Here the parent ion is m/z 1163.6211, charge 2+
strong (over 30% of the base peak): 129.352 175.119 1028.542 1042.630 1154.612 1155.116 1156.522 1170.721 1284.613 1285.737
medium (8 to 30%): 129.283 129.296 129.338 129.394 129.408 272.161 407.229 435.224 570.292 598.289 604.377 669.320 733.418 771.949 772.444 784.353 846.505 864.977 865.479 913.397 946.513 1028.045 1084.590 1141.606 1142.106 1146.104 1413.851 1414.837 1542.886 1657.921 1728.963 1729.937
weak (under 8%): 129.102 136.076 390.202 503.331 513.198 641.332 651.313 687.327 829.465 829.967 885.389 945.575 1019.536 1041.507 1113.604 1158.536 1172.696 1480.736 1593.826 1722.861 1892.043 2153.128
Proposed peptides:
1. TGIYYADEKDKPVIETSLKR (99%)
Mods: none
Error: +2.6 ppm
Explained intensity: 79%
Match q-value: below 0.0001
From protein: Multifunctional fusion protein (msrB, B2UQK3)
Location: 143-162
Protein's organism: Akkermansia muciniphila
Observed mass: 2325.228 Da
Residues whose order the peaks leave open: T1-G2, S17-K19
Explained peaks: 175.119 (y1); 503.331 (y4); 604.377 (y5); 733.418 (y6); 846.505 (y7); 945.575 (y8); 1042.630 (y9); 1170.721 (y10); 1285.737 (y11); 1413.851 (y12); 1542.886 (y13); 771.949 (y13^2); 1657.921 (y14); 829.465 (y14^2); 1728.963 (y15); 864.977 (y15^2); 1892.043 (y16); 946.513 (y16^2); 1028.045 (y17^2); 1084.590 (y18^2); 272.161 (b3); 435.224 (b4); 598.289 (b5); 669.320 (b6); 784.353 (b7); 913.397 (b8); 1041.507 (b9); 1156.522 (b10); 1284.613 (b11); 1480.736 (b13); 1593.826 (b14); 1722.861 (b15); 1019.536 (y17-NH3^2); 651.313 (b6-H2O); 407.229 (a4); 570.292 (a5); 641.332 (a6); 1154.612 (parent-H2O^2); 1155.116 (parent-NH3^2); 513.198 (int YYAD); 136.076 (immonium Y); 772.444 (y13^2 isotope); 829.967 (y14^2 isotope); 865.479 (y15^2 isotope); 1028.542 (y17^2 isotope)

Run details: The biological source of the sample is Akkermansia muciniphila ATCC BAA-835. Experimental condition: strain: MucT (ATCC BAA-835); material: cells; medium: basal medium; treatment: vehicle control; time: 12 h. Peptides were generated by digestion with trypsin. Run on Orbitrap Exploris 480, fragmented with HCD.